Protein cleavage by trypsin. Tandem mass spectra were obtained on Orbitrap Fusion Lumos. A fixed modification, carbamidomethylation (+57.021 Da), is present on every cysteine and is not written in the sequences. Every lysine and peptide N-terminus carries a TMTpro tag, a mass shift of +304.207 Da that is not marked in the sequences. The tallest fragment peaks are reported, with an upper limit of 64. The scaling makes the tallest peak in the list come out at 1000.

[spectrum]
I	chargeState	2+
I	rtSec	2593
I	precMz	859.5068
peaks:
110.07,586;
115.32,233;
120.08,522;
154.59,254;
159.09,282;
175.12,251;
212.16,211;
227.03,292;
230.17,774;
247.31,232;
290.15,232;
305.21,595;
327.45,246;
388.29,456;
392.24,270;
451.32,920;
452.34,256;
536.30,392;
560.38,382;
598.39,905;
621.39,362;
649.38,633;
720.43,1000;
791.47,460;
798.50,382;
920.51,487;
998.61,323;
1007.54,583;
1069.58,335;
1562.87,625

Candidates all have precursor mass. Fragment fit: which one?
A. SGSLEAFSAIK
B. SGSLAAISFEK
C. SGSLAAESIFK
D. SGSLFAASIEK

Choose C, SGSLAAESIFK. b and y ions matched: 4 for A, 6 for B, 9 for C and 4 for D.

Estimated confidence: secure, 99%
Assigned peaks: F immonium 120.08, cleaved tag 305.21, b(1) 392.24, y(1) 451.32, b(3) 536.30, y(2) 598.39, b(5) 720.43, b(6) 791.47, y(4) 798.50, b(7) 920.51, b(8) 1007.54